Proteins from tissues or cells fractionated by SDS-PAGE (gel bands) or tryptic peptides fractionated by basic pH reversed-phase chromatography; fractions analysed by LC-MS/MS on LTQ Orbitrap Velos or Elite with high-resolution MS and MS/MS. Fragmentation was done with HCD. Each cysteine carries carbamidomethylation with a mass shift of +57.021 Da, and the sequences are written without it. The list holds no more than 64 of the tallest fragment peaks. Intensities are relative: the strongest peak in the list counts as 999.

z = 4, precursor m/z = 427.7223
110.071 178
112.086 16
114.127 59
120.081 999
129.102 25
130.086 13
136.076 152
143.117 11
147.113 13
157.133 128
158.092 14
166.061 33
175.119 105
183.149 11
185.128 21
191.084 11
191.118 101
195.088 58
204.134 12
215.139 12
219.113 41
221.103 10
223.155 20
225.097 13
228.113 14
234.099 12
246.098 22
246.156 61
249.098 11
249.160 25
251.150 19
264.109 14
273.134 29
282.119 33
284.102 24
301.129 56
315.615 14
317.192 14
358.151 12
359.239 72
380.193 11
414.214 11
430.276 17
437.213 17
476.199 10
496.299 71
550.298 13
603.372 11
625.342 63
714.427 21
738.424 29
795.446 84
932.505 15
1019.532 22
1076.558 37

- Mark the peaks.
  175.119 -> y1 +R, 246.156 -> y2 +A, 359.239 -> y3 +I, 496.299 -> y4 +H, 625.342 -> y5 +E, 738.424 -> y6 +L, 795.446 -> y7 +G, 932.505 -> y8 +H, 1019.532 -> y9 +S, 1076.558 -> y10 +G, 219.113 -> b2 +FA, 158.092 -> y1-NH3, 191.118 -> a2, 157.133 -> int. AI-CO, 185.128 -> int. AI, 195.088 -> int. HG, 223.155 -> int. HI-CO, 225.097 -> int. SH, 251.150 -> int. HI, 264.109 -> int. HGS-H2O, 273.134 -> int. YH-CO, 282.119 -> int. HGS, 301.129 -> int. YH, 358.151 -> int. YHG, 380.193 -> int. LEH, 414.214 -> int. IYH, 437.213 -> int. HGLE, 110.071 -> immonium H, 112.086 -> immonium R-NH3, 120.081 -> immonium F, 136.076 -> immonium Y

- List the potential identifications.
  FAIYHGSHGLEHIAR (near certain)

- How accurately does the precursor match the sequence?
  Theoretical m/z = 427.7233, thus error = -2.4 ppm.